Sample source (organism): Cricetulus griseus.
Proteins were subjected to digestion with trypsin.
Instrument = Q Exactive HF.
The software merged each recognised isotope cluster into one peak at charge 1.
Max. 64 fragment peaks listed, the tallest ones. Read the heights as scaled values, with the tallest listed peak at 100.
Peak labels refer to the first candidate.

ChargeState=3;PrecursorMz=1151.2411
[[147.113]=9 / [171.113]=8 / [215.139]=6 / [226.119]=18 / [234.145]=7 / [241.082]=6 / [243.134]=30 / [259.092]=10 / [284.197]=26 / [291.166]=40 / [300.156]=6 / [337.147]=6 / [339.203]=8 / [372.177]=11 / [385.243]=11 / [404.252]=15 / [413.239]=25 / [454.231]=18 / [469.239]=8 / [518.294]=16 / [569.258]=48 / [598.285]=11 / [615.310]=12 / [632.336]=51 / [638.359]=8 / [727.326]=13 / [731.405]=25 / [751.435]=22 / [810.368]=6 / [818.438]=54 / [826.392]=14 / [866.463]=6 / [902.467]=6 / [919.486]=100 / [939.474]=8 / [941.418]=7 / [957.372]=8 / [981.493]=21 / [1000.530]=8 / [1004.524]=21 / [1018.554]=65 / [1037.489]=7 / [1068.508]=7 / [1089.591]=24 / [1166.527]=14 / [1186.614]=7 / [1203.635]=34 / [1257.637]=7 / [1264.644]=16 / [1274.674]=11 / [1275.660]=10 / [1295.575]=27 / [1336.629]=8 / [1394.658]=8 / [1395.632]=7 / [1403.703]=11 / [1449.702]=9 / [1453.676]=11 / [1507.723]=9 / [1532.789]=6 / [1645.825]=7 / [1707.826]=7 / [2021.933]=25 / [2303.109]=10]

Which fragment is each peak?
y9	919.49
y10	1018.55
y8	818.44
y6	632.34
internal PQIDD	569.26
y3	291.17
y12	1203.64
internal LE	243.13
b3	284.20
b4	413.24
y7	731.41
y11	1089.59
b7	751.44
b9	981.49
internal PQID	454.23
internal PQ	226.12
y5	518.29
y4	404.25
y6-NH3	615.31
internal LEE	372.18
y14	1403.70
a4	385.24
y13	1274.67
internal PGSNLE	598.29
internal EE	259.09
y1	147.11
internal PGSNL	469.24
b2	171.11
internal PQI	339.20
b13	1336.63
y13-NH3	1257.64
y12-NH3	1186.61
y2	234.15
internal LE-CO	215.14
internal EE-H2O	241.08
b8	866.46

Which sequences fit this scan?
GLLEPQIDDPGSNLEEVIEEANAVTSVNNLGSK
Reliability: very strong
Also possible: nothing close

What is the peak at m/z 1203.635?
You are looking at y12 at m/z 1203.635, which corresponds to the last 12 residues (NAVTSVNNLGSK), charge 1+.

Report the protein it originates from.
Endonuclease domain containing 1 (Endod1, A0A061I7Y2), residues 95 to 127; it is shared, with other genes numbering 1.